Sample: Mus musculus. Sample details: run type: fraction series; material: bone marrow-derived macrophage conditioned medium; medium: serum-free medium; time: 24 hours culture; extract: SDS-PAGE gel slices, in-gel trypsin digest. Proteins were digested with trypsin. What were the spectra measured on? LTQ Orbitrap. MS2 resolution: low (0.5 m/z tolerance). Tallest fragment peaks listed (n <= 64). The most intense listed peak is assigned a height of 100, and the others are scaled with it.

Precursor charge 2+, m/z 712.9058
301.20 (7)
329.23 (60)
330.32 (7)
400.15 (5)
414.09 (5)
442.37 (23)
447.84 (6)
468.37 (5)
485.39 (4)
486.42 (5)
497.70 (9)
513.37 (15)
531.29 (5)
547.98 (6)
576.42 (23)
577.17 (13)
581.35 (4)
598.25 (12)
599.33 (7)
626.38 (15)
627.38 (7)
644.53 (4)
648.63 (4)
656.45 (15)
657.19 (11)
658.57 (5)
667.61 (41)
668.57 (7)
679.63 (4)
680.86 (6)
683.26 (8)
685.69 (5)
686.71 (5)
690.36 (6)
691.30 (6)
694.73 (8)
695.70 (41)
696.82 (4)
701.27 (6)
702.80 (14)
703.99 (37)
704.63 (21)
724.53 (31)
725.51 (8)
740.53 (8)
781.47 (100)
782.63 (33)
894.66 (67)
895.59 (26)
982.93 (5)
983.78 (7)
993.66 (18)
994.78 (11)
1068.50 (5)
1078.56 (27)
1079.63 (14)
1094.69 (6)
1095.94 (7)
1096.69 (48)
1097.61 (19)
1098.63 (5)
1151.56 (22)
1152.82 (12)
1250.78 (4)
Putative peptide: LC[+57.0215]GTVLGGPKLPGR
Match confidence: very high
Other candidates: none
Formula: C62H109N19O17S | Theoretical neutral mass: 1423.7970 Da | Mass error: +0.1 ppm | Bonds covered: 11 of 13 | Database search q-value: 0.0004 | Species: Mus musculus | Measured neutral mass: 1423.797 Da | Order taken from the database: P9-K10, P12-G13
Marked peaks: [(781.47, "y(8)"), (894.66, "y(9)"), (329.23, "y(3)"), (1096.69, "b(11)"), (667.61, "y(6)"), (703.99, "parent-H2O^2"), (782.63, "y(8) M+1"), (724.53, "y(7)"), (895.59, "y(9) M+1"), (576.42, "y(12)^2"), (442.37, "y(4)"), (1097.61, "b(11) M+1"), (993.66, "y(10)"), (513.37, "b(5)-H2O"), (656.45, "y(13)^2"), (626.38, "b(6)-H2O"), (994.78, "y(10) M+1"), (497.70, "y(10)^2"), (740.53, "b(8)-H2O"), (725.51, "y(7) M+1"), (668.57, "y(6) M+1"), (447.84, "y(9)^2"), (547.98, "y(11)^2"), (1094.69, "y(11)"), (531.29, "b(5)"), (1250.78, "b(13)"), (644.53, "b(6)")]